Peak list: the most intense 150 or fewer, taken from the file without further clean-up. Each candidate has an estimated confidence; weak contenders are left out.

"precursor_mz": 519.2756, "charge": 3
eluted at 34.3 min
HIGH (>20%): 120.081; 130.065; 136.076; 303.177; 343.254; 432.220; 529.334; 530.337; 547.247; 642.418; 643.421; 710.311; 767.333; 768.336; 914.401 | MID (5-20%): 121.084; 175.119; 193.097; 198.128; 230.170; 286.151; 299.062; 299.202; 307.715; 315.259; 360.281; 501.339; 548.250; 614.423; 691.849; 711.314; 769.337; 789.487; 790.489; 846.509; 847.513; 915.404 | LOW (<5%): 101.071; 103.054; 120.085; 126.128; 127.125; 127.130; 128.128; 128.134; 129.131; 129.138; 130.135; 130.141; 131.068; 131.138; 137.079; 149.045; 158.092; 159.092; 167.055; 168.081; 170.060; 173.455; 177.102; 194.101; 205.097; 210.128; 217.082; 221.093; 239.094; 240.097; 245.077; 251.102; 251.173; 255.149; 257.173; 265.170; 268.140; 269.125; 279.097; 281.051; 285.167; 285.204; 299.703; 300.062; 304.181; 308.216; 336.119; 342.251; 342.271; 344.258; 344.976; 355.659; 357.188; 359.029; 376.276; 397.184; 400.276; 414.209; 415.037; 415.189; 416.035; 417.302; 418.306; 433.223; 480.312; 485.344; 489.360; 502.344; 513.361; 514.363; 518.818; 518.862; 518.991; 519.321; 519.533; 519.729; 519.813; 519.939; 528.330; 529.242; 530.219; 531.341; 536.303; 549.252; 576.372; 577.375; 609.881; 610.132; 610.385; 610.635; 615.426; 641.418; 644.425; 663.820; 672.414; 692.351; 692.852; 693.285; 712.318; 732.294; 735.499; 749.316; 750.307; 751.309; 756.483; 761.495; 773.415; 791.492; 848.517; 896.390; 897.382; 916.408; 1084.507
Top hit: [TMT6plex]-LWLFGYDEQR
Confidence in the match: 0.99
Precursor error: +1.0 ppm
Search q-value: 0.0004
Protein: Ubiquitin-like-conjugating enzyme ATG3 (ATG3, Q9NT62)
Protein positions: 215-224
Species: Homo sapiens
Neutral mass: 1554.805 Da
Order not fixed by the main ion series: none
Fragment ions: 175.12 y1, 303.18 y2, 432.22 y3, 547.25 y4, 710.31 y5, 355.66 y5^2+, 767.33 y6, 914.40 y7, 343.25 b1, 529.33 b2, 642.42 b3, 789.49 b4, 846.51 b5, 158.09 y1-NH3, 285.17 y2-H2O, 286.15 y2-NH3, 414.21 y3-H2O, 529.24 y4-H2O, 530.22 y4-NH3, 693.29 y5-NH3, 749.32 y6-H2O, 750.31 y6-NH3, 896.39 y7-H2O, 897.38 y7-NH3, 315.26 a1, 501.34 a2, 614.42 a3, 761.50 a4, 177.10 int. FG-CO, 193.10 int. GY-CO, 205.10 int. FG, 217.08 int. DE-CO, 221.09 int. GY, 245.08 int. DE, 251.10 int. YD-CO, 279.10 int. YD, 336.12 int. GYD, 101.07 imm(Q), 120.08 imm(F), 136.08 imm(Y), 159.09 imm(W), 230.17 cleaved tag, 126.13 reporter ion, 127.13 reporter ion, 127.13 reporter ion, 128.13 reporter ion, 128.13 reporter ion, 129.13 reporter ion, 129.14 reporter ion, 130.14 reporter ion, 130.14 reporter ion, 131.14 reporter ion, 121.08 imm(F) 13C, 137.08 imm(Y) 13C, 194.10 int. GY-CO 13C, 304.18 y2 13C, 344.26 b1 13C, 433.22 y3 13C, 502.34 a2 13C, 530.34 b2 13C, 531.34 b2 13C2, 548.25 y4 13C, 549.25 y4 13C2, 615.43 a3 13C, 643.42 b3 13C, 644.43 b3 13C2, 711.31 y5 13C, 712.32 y5 13C2, 751.31 y6-NH3 13C, 768.34 y6 13C, 769.34 y6 13C2, 790.49 b4 13C, 791.49 b4 13C2, 847.51 b5 13C, 848.52 b5 13C2, 915.40 y7 13C, 916.41 y7 13C2

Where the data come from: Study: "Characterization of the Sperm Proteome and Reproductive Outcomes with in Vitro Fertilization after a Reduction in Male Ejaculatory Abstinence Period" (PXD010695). Organism: Homo sapiens. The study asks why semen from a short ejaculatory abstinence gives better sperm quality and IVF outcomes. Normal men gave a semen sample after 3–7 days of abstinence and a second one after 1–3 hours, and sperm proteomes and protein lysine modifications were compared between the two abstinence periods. Sample conditions: material: sperm from semen; clinical group: normal. Proteins were subjected to digestion with trypsin. Instrument = Orbitrap Fusion; fragmentation = HCD.